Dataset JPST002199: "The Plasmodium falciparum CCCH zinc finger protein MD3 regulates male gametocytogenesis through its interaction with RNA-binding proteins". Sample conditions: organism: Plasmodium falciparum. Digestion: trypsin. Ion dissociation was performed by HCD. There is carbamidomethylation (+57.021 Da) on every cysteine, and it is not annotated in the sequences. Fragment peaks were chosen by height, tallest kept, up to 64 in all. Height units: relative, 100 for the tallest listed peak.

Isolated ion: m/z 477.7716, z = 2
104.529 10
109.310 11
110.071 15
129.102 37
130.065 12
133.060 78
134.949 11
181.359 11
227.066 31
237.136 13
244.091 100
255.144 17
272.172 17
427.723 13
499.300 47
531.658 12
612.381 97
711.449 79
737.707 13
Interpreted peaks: 272.172 [y2 +PR], 499.300 [y4 +IN], 612.381 [y5 +L], 711.449 [y6 +V], 244.091 [b2 +DQ], 255.144 [y2-NH3], 227.066 [b2-NH3]
Peptide matches:
* DQVLINPR | firm, 99%
Mods: none
Monoisotopic mass: 953.5294 Da
Backbone bonds with an ion: 4 of 7
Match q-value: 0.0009
Measured neutral mass: 953.529 Da
Order taken from the database: D1-Q2, I5-N6, P7-R8